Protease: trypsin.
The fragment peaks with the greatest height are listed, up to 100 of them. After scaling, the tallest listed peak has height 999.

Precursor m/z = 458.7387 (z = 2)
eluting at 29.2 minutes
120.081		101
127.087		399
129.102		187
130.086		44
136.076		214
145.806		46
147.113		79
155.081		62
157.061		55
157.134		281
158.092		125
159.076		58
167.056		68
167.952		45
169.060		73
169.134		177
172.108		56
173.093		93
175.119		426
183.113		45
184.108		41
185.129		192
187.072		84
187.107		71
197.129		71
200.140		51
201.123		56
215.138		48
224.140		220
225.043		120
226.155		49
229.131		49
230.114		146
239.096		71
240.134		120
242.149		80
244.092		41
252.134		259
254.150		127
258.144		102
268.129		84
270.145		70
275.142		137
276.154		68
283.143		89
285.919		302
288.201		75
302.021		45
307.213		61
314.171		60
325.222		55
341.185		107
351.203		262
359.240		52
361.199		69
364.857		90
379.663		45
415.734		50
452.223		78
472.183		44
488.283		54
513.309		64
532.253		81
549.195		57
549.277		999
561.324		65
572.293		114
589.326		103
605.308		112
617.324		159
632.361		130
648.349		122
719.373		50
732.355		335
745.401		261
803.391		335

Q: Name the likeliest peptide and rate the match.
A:
1. IADEELAR - near certain, 99%

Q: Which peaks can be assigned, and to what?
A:
- 157.134: a2
- 158.092: y1-17
- 175.119: y1
- 185.129: b2
- 229.131: y2-17
- 314.171: int(ELA)
- 359.240: y3
- 488.283: y4
- 617.324: y5
- 732.355: y6
- 803.391: y7

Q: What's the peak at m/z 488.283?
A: The signal at m/z 488.283 corresponds to y4, namely the last 4 residues (ELAR), charge 1+.

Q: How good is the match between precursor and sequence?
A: The m/z calculates to 458.7404, so the error is -3.6 ppm.

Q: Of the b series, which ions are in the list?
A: b2.